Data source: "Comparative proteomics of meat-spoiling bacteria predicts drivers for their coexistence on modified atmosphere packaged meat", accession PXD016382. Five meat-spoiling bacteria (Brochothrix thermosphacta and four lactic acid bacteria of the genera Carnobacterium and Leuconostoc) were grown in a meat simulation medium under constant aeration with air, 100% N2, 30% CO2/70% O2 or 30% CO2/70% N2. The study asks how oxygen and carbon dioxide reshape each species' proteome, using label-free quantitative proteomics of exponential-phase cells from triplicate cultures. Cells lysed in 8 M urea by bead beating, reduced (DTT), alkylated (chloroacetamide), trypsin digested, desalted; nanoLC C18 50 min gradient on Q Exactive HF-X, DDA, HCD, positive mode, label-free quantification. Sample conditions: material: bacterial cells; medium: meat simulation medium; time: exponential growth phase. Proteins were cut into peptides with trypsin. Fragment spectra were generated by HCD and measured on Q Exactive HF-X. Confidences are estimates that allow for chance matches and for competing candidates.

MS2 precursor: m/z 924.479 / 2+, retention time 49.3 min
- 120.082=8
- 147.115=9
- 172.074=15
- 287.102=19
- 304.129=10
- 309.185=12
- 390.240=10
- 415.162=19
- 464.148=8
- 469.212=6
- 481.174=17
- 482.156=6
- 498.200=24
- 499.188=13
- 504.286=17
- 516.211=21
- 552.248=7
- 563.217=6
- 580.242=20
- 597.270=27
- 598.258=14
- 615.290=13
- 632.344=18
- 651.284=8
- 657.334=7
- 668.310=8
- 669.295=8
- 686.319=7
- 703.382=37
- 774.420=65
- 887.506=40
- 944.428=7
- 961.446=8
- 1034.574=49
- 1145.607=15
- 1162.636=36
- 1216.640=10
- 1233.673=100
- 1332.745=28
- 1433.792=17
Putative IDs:
#1 NGDQTVAQFIAAQNGSVK 99%
Chemical formula: C78H126N24O28
Cleavages seen: 14 of 17
Protein match: Elongation factor Ts (tsf, A0ABS7V3T6)
Protein positions: 247-264
Protein's organism: Leuconostoc gelidum
Stretches of unproven order: N1-G2, G15-V17
Assigned peaks: y12 (1233.67), y8 (774.42), y10 (1034.57), y9 (887.51), y7 (703.38), y11 (1162.64), y13 (1332.75), b6-H2O (597.27), b5-H2O (498.20), b5 (516.21), b4 (415.16), b3 (287.10), y6 (632.34), y14 (1433.79), y5 (504.29), b2 (172.07), y11-NH3 (1145.61), b6-NH3 (598.26), b5-NH3 (499.19), y4 (390.24), y12-NH3 (1216.64), y1 (147.12), b7-NH3 (669.30), Imm-F (120.08), b7-H2O (668.31), b9 (961.45), b7 (686.32), b9-NH3 (944.43)